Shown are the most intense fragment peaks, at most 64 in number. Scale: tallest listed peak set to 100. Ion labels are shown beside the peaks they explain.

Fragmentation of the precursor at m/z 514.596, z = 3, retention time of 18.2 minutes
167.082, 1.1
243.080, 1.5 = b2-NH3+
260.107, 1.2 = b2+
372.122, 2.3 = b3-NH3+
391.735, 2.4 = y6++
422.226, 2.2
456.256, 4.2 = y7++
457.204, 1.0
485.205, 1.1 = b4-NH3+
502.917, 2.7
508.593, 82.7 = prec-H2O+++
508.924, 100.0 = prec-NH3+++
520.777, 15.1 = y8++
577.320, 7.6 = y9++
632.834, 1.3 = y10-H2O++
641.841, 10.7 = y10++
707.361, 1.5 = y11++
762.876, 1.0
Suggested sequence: QMEIEEPERKPR [99%]
Modified residues: none
Formula: C64H108N20O22S
Theoretical neutral mass: 1540.7668 Da
Explained intensity: 97%
Measured neutral mass: 1540.766 Da
Residues whose order the peaks leave open: P7-R12

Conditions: Sample details: run type: standard. Frag. method: HCD. Sample: chemically synthesised peptides.